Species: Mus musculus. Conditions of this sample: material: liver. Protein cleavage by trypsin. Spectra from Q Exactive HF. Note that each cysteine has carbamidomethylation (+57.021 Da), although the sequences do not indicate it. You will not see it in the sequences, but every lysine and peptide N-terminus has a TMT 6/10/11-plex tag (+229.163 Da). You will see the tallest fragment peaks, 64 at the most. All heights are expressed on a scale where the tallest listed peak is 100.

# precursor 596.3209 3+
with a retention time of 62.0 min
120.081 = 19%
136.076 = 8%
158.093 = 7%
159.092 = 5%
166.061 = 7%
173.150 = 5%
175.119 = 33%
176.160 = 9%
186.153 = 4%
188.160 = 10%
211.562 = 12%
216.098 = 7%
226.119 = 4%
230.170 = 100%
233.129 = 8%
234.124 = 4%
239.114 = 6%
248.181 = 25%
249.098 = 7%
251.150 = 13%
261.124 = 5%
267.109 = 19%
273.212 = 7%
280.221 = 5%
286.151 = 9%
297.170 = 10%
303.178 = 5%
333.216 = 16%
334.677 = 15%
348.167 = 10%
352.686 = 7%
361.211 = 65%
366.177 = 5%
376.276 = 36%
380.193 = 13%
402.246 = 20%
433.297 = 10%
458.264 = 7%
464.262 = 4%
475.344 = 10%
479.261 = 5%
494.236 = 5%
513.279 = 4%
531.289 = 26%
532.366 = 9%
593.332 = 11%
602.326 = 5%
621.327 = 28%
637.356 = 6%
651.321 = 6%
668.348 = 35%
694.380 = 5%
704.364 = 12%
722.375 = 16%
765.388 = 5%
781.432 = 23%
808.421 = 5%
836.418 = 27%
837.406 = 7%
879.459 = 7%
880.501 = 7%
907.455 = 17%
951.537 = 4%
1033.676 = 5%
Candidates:
1) MPYTNAVIHEVQR (secure, 99%)
Molecular formula: C76[13C]4H128N21[15N]O22S
Share of listed intensity explained: 73%
Backbone bonds with an ion: 12 of 12
Annotated peaks: 230.17 (whole tag), 361.21 (b1), 668.35 (y5), 175.12 (y1), 621.33 (b3), 836.42 (b5), 531.29 (y4), 781.43 (y6), 402.25 (y3), 267.11 (HE internal), 907.46 (b6), 722.38 (b4), 333.22 (a1), 334.68 (y5²⁺), 380.19 (IHE internal), 251.15 (IH internal), 704.36 (b4-H2O), 593.33 (a3), 348.17 (HEV-H2O internal), 286.15 (y2-NH3), 233.13 (PY-CO internal), 136.08 (imm. Y), 458.26 (b2), 158.09 (y1-NH3), 249.10 (HE-H2O internal), 879.46 (a6), 216.10 (TN internal), 880.50 (y7), 651.32 (y5-NH3), 239.11 (HE-CO internal), 479.26 (VIHE internal), 808.42 (a5), 366.18 (HEV internal), 494.24 (HEVQ internal), 261.12 (PY internal), 694.38 (a4), 303.18 (y2), 951.54 (y8), 513.28 (y4-H2O)